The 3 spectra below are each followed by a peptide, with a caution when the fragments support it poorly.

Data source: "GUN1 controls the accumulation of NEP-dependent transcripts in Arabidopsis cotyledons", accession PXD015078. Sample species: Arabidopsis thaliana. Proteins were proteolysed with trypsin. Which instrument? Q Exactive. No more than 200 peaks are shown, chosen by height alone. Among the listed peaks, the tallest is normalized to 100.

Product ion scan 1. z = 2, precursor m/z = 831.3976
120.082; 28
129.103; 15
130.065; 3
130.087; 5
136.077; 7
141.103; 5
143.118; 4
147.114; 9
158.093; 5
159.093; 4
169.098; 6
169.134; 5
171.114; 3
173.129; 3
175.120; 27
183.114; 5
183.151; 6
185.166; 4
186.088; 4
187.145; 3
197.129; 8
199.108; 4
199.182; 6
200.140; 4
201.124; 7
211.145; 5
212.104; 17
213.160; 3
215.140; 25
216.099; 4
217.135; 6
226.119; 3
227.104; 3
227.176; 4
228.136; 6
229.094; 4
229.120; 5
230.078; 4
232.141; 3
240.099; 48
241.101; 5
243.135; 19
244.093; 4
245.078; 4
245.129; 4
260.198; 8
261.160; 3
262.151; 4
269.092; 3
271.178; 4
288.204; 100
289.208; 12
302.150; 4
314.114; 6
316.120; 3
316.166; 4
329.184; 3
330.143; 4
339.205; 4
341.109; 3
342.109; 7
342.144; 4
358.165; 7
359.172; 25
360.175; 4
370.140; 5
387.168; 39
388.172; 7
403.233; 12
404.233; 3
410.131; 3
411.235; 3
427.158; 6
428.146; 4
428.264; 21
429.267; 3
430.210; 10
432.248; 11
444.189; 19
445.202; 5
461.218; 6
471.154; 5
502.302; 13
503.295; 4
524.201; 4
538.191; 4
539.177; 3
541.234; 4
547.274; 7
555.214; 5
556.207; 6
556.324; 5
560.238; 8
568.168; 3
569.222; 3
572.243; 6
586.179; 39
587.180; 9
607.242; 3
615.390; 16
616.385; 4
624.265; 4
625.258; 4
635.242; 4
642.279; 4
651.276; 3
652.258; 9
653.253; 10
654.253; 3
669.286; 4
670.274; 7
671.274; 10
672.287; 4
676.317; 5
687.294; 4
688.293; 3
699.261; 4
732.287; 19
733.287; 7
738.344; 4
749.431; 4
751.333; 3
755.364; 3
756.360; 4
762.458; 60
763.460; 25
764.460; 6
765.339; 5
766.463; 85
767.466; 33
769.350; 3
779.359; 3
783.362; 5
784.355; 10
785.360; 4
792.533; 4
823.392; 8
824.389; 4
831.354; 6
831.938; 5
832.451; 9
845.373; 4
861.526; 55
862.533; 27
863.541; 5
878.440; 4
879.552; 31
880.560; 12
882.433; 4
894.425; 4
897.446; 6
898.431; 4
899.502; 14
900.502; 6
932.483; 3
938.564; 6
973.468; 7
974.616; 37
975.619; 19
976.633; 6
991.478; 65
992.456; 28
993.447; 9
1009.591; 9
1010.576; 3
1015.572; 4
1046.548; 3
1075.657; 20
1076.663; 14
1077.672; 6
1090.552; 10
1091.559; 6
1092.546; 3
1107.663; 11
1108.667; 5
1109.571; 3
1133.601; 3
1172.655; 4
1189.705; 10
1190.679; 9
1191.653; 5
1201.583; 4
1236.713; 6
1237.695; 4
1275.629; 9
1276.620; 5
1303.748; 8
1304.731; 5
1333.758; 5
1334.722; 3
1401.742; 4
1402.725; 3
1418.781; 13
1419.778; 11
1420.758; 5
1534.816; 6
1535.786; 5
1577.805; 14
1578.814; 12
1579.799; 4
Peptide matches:
1) (+27.99)-NPFGQVPAFEDGDLK [85%]
Annotated peaks:
120.082 → imm. F
129.103 → y1-H2O
130.087 → y1-NH3
147.114 → y1
212.104 → a2
240.099 → b2
241.101 → b2+i
260.198 → y2
302.150 → PFG internal
316.166 → PAF internal
359.172 → a3
360.175 → a3+i
370.140 → b3-NH3
387.168 → b3
388.172 → b3+i
430.210 → PFGQ internal
432.248 → y4
444.189 → b4
547.274 → y5
560.238 → PAFED internal
572.243 → b5
676.317 → y6
823.392 → y7
824.389 → y7+i
894.425 → y8
973.468 → y9-H2O
991.478 → y9
1090.552 → y10
1091.559 → y10+i
1201.583 → y11-NH3
1275.629 → y12

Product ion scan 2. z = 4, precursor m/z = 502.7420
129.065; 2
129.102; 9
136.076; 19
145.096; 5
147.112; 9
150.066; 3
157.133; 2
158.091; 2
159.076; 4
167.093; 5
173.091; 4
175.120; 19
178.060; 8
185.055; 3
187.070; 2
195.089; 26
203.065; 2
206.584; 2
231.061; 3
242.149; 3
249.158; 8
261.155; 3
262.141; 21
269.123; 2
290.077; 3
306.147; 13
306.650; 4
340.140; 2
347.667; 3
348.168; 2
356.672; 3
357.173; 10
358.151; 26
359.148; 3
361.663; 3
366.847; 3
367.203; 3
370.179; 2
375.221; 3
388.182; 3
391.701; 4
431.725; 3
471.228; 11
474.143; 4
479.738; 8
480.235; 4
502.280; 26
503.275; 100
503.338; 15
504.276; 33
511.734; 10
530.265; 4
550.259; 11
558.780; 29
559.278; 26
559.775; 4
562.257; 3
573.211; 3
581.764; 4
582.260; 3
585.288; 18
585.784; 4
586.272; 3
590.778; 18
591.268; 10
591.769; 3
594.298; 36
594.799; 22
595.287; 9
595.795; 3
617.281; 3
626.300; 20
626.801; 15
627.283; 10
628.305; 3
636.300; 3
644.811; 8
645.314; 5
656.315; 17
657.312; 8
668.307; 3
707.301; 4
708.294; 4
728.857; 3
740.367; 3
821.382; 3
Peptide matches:
1) GHYLNATAGTC(+57.02)EEMIK(+57.02)R [35%]
2) GHYLNATAGTC(+57.02)EEM(+57.02)IKR [25%]
3) GHYLNATAGTC(+57.02)EE(+57.02)MIKR [5%]
4) GHYLNATAGTC(+57.02)EE(+57.02)MLKR [5%]
Annotated peaks (best match):
129.065 → AG internal
136.076 → imm. Y
145.096 → AT-CO internal
158.091 → y1-NH3
159.076 → GT internal
167.093 → a2
173.091 → AT internal
175.120 → y1
195.089 → b2
340.140 → b3-H2O
358.151 → b3
367.203 → y5(2+)
370.179 → b7-H2O(2+)
431.725 → y6(2+)
471.228 → b4
511.734 → y7(2+)
562.257 → y8(2+)
581.764 → y9-H2O(2+)
582.260 → y9-H2O(2+)+i
585.288 → b5
590.778 → y9(2+)
617.281 → y10-H2O(2+)
626.300 → y10(2+)
626.801 → y10(2+)+i
656.315 → b6
668.307 → y11-NH3(2+)

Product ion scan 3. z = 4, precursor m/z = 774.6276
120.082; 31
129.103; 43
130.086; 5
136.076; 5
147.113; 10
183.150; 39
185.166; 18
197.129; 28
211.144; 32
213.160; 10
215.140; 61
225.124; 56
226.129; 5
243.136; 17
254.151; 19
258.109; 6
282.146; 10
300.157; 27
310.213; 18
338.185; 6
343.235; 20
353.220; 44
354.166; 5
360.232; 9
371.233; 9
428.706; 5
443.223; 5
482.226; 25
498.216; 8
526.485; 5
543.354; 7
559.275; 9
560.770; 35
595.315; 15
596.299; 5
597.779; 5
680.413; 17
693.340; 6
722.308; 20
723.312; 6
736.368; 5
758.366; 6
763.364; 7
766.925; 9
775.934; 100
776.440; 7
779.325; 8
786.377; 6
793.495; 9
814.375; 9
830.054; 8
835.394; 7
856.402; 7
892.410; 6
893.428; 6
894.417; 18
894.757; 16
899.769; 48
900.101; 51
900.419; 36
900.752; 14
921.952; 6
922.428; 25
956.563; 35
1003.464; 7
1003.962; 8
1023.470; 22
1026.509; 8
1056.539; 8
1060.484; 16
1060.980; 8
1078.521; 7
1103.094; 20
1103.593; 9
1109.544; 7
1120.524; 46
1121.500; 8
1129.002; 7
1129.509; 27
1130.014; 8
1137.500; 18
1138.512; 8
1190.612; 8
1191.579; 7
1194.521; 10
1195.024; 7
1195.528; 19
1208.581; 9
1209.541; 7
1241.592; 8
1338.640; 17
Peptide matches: none found